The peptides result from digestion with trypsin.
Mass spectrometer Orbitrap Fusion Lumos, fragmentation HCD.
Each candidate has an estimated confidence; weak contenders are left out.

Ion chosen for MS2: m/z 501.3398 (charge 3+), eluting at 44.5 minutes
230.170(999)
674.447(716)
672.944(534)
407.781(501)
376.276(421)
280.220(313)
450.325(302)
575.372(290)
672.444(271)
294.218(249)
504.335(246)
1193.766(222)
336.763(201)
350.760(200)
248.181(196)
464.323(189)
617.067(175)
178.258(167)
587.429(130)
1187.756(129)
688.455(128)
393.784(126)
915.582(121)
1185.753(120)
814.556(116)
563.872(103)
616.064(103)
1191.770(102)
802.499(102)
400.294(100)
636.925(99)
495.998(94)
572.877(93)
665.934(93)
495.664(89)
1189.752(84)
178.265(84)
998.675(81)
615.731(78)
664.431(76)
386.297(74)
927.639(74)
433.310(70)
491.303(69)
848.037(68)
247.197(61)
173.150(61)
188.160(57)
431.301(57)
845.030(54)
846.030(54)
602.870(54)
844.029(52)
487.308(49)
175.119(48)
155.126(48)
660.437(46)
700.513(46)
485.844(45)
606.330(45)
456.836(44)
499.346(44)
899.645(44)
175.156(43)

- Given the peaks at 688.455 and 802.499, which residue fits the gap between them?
  The peaks are 114.044 apart, matching asparagine (N) with residue mass 114.043.

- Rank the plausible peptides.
  (+229.16)-K(+229.16)LNLAQK(+229.16) (very high, 99%)

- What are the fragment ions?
  376.276 = y1, 504.335 = y2, 575.372 = y3, 688.455 = y4, 802.499 = y5, 915.582 = y6, 587.429 = b1, 294.218 = b1++, 700.513 = b2, 350.760 = b2++, 814.556 = b3, 407.781 = b3++, 927.639 = b4, 464.323 = b4++, 998.675 = b5, 563.872 = b6++, 487.308 = y2-NH3, 899.645 = a4, 495.664 = prec-NH3+++, 230.170 = whole tag, 495.998 = prec-NH3+++ iso1

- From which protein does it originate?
  NEDD8 ultimate buster 1 (Nub1, A0A8C2MF37), residues 327 to 333; it is shared, with other genes numbering 1.

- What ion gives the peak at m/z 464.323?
  m/z: 464.323 | Ion: b4++ | Description: the first 4 residues (KLNL), charge 2+

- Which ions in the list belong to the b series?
  b1, b2, b3, b4, b5 and b6.